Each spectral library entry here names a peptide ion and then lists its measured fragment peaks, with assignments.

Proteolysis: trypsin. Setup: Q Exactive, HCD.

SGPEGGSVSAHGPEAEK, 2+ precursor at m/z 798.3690
(129.1024 28%) y1-H2O
(147.1129 32%) y1
(175.1196 16%)
(199.1078 16%) internal-PE-CO
(225.0988 32%)
(227.1033 33%) internal-PE
(242.1144 18%) b3
(246.1563 16%)
(284.1233 28%) internal-GPE
(310.1768 50%)
(343.1621 15%) a4
(347.1945 16%) y3
(371.1557 21%) b4
(425.2043 15%)
(489.2109 15%)
(553.1960 26%)
(573.2923 16%) y5
(613.2955 14%) y13(2+)
(613.7956 20%) y13(2+)+i
(624.2770 19%)
(630.3098 54%) y6
(652.2757 16%)
(653.2871 28%) b8-H2O
(669.3335 15%)
(700.3799 17%)
(726.3419 85%) y15(2+)
(754.8527 26%) y16(2+)
(767.3673 36%) y7
(780.3718 100%)
(781.3884 28%)
(789.3725 29%) prec-H2O(2+)
(838.4100 19%) y8
(925.4374 58%) y9
(966.4344 20%) b11
(1024.4978 27%) y10
(1111.5386 25%) y11
(1168.5559 33%) y12
(1225.5824 67%) y13
(1354.6270 15%) y14
(1371.5619 37%)
Certainty: confident, 99%

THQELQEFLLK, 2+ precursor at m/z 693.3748
(110.0718 28%) imm(H)
(120.0813 29%) imm(F)
(129.1025 23%) y1-H2O
(130.0864 15%) y1-NH3
(136.0761 19%)
(147.1132 26%) y1
(167.0937 14%)
(169.1339 19%)
(175.1192 19%)
(186.1239 28%)
(195.0883 24%)
(214.1183 17%)
(217.0825 12%)
(217.1371 34%)
(222.0880 11%)
(239.1143 78%) b2
(245.1325 28%)
(246.0917 13%)
(260.1969 17%) y2
(304.1619 38%)
(345.1598 15%)
(359.1754 55%)
(367.1728 14%) b3
(430.2495 15%)
(458.2433 24%)
(629.3282 42%)
(642.8567 18%) y10(2+)
(684.8705 9%) prec-NH3(2+)
(758.3669 12%)
(815.3900 100%)
(817.4272 23%)
(866.4001 16%) b7
(928.4749 89%)
(1013.4729 15%) b8
(1019.5898 14%) y8
(1027.5397 19%)
(1126.5608 9%) b9
(1130.6273 13%)
(1141.5913 28%)
(1147.6357 37%) y9
Certainty: confident, 99%

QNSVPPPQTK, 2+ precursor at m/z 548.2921
(101.0717 11%) a1
(104.0534 15%)
(129.1020 6%) y1-H2O
(137.0539 7%)
(166.0521 6%)
(175.1193 28%)
(185.0907 6%)
(198.0886 6%)
(226.0832 9%) b2-NH3
(243.1093 11%) b2
(248.1586 6%) y2
(272.1351 8%)
(276.1020 15%)
(289.1629 25%)
(290.1654 27%)
(295.1037 9%)
(312.1306 18%) b3-H2O
(313.1134 11%) b3-NH3
(330.1411 12%) b3
(334.1928 8%) y6(2+)
(366.1789 14%)
(367.1597 6%)
(384.1872 6%)
(393.1846 6%)
(411.1996 12%) b4-H2O
(419.2046 10%)
(420.2204 6%)
(473.2757 14%) y4
(482.2328 23%)
(530.2347 31%)
(531.2217 18%)
(539.2879 20%) prec-H2O(2+)
(539.7781 11%) prec-NH3(2+)
(570.3265 34%) y5
(667.3788 100%) y6
(708.3370 12%)
(779.3729 11%)
(865.4077 10%)
(866.4076 23%)
(963.4576 17%)
Certainty: confident, 99%

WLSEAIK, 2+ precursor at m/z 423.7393
(104.0533 11%)
(110.0718 27%)
(120.0811 29%)
(129.1026 68%) y1-H2O
(130.0656 19%)
(130.0867 41%) y1-NH3
(132.0810 35%)
(136.0758 30%)
(143.1181 13%)
(147.1131 67%) y1
(157.1339 14%)
(159.0919 88%) imm(W)
(170.0603 100%)
(173.1289 15%)
(175.1196 24%)
(181.0967 11%)
(183.1493 28%)
(185.1653 83%)
(187.0866 11%)
(189.1602 19%)
(200.1436 15%)
(201.1234 13%)
(213.1599 24%)
(217.0816 11%)
(244.1661 53%)
(255.1496 40%)
(260.1973 25%) y2
(272.1761 48%) a2
(276.1922 12%)
(278.1793 49%)
(288.1187 38%) internal-SEA
(294.1825 13%)
(331.2324 12%) y3
(401.1995 19%)
(415.2275 27%) prec-NH3(2+)
(547.3099 70%) y5
(555.3509 67%)
(637.3310 30%)
(660.3925 70%) y6
(750.4127 11%)
Certainty: confident, 98%